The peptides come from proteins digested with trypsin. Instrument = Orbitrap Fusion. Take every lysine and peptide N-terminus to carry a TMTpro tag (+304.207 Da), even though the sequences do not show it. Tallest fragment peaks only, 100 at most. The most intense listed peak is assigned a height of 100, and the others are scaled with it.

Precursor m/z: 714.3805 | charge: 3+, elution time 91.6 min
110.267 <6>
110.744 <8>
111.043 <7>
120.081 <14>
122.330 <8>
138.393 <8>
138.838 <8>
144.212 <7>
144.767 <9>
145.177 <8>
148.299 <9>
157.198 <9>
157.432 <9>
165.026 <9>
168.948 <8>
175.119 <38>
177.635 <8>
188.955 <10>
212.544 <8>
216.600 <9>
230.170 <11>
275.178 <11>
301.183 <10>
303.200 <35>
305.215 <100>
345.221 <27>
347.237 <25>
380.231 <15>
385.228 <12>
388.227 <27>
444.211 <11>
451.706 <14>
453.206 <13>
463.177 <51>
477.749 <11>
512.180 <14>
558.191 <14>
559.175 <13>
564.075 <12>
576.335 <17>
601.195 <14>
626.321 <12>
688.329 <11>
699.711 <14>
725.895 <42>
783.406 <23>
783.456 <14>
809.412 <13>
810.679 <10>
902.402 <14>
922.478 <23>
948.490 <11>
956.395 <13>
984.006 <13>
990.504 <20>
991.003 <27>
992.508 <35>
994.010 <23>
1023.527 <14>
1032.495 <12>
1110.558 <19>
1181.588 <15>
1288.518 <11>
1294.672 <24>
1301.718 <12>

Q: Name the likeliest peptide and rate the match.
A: AAEDRLASTGSGQSFLAR
ID confidence: 0.99

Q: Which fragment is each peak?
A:
175.119 → y1
922.478 → y9
1023.527 → y10
1110.558 → y11
1181.588 → y12
1294.672 → y13
725.895 → y14++
783.406 → y15++
576.335 → b3
948.490 → b16++
984.006 → b17++
809.412 → b14-H2O++
120.081 → imm(F)
305.215 → tag ion

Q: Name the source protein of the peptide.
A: Protein Hook homolog 3 (Hook3, Q8BUK6), residues 680 to 697.

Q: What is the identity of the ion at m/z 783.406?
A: m/z: 783.406 | Ion: y15++ | Description: the last 15 residues (DRLASTGSGQSFLAR), charge 2+